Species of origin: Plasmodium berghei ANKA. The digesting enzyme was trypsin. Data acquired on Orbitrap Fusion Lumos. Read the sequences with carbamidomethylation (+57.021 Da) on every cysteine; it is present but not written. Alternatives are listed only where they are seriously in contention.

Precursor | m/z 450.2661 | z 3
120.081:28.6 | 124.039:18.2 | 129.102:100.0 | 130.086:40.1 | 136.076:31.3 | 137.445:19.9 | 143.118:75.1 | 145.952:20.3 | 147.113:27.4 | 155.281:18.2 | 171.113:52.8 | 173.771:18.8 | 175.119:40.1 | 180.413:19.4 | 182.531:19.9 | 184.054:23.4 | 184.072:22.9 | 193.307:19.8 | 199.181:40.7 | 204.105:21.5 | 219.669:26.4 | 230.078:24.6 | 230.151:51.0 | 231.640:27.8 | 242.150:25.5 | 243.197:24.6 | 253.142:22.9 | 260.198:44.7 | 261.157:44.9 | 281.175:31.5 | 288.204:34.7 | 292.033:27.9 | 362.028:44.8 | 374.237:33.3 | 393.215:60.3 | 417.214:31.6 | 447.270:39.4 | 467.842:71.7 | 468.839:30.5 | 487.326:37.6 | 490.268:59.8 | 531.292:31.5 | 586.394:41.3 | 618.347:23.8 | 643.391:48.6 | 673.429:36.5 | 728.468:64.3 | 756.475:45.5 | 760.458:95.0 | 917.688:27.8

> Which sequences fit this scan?
1. TKYPVSSVNILK | 99%

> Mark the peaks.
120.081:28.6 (unassigned) | 124.039:18.2 (unassigned) | 129.102:100.0 (y1-H2O) | 130.086:40.1 (y1-NH3) | 136.076:31.3 (immonium Y) | 137.445:19.9 (unassigned) | 143.118:75.1 (unassigned) | 145.952:20.3 (unassigned) | 147.113:27.4 (y1) | 155.281:18.2 (unassigned) | 171.113:52.8 (unassigned) | 173.771:18.8 (unassigned) | 175.119:40.1 (unassigned) | 180.413:19.4 (unassigned) | 182.531:19.9 (unassigned) | 184.054:23.4 (unassigned) | 184.072:22.9 (unassigned) | 193.307:19.8 (unassigned) | 199.181:40.7 (unassigned) | 204.105:21.5 (unassigned) | 219.669:26.4 (unassigned) | 230.078:24.6 (unassigned) | 230.151:51.0 (b2) | 231.640:27.8 (unassigned) | 242.150:25.5 (unassigned) | 243.197:24.6 (unassigned) | 253.142:22.9 (unassigned) | 260.198:44.7 (y2) | 261.157:44.9 (unassigned) | 281.175:31.5 (unassigned) | 288.204:34.7 (unassigned) | 292.033:27.9 (unassigned) | 362.028:44.8 (unassigned) | 374.237:33.3 (unassigned) | 393.215:60.3 (b3) | 417.214:31.6 (unassigned) | 447.270:39.4 (unassigned) | 467.842:71.7 (unassigned) | 468.839:30.5 (unassigned) | 487.326:37.6 (y4) | 490.268:59.8 (b4) | 531.292:31.5 (unassigned) | 586.394:41.3 (y5) | 618.347:23.8 (unassigned) | 643.391:48.6 (unassigned) | 673.429:36.5 (y6) | 728.468:64.3 (unassigned) | 756.475:45.5 (unassigned) | 760.458:95.0 (y7) | 917.688:27.8 (unassigned)

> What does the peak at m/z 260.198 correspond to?
The peak at m/z 260.198 is assigned to y2, which represents the last 2 residues (LK), charge 1+.

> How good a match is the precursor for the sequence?
The deviation from the calculated m/z of 450.2660 is +0.2 ppm.

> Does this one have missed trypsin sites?
Cleavage was missed after K2, for a total of 1.

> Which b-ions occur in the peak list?
b2, b3 and b4.